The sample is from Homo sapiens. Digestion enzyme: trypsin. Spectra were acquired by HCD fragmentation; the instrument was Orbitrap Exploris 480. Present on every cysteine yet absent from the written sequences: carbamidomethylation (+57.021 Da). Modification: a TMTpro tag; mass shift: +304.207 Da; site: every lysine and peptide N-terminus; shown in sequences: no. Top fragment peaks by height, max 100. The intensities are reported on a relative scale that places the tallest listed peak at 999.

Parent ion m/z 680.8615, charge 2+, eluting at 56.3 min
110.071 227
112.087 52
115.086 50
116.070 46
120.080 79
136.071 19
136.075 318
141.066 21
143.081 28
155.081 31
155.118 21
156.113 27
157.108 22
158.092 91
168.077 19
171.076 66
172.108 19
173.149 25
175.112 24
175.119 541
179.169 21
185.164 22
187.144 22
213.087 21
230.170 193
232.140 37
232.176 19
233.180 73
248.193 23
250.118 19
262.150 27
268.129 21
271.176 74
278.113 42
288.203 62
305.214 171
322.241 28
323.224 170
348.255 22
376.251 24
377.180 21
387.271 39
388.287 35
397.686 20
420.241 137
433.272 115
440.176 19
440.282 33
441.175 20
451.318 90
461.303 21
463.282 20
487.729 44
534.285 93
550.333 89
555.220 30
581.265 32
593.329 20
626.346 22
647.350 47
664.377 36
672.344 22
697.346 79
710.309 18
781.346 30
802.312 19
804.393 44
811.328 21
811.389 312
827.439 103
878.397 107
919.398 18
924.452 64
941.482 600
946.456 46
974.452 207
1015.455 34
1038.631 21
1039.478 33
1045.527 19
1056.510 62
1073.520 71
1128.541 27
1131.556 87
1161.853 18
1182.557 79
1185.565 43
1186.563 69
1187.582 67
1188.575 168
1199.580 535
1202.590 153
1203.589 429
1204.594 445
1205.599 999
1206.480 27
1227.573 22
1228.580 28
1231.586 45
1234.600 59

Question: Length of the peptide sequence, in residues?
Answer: Residues: 8.

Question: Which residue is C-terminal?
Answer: Arginine (R).

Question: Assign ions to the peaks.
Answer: 112.087 [immonium R-NH3] | 136.075 [immonium Y] | 157.108 [y1-H2O] | 158.092 [y1-NH3] | 175.119 [y1] | 271.176 [y2-NH3] | 288.203 [y2] | 305.214 [intact tag] | 377.180 [int NYV] | 387.271 [y3] | 420.241 [b1] | 441.175 [int YNY] | 534.285 [b2] | 550.333 [y4] | 555.220 [int NYNY] | 647.350 [y5-NH3] | 664.377 [y5] | 672.344 [precursor-NH3²⁺] | 697.346 [b3] | 811.389 [b4] | 827.439 [y6] | 924.452 [y7-NH3] | 941.482 [y7] | 946.456 [a5] | 974.452 [b5] | 1045.527 [a6] | 1073.520 [b6]

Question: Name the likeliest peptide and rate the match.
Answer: N[+0.9840]NYNYVIR
Confidence: 99%

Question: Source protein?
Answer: Secreted frizzled-related protein 3 (FRZB, Q92765), residues 193 to 200.

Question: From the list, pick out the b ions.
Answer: b1, b2, b3, b4, b5 and b6.

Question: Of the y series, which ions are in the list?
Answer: y1, y2, y3, y4, y5, y6 and y7.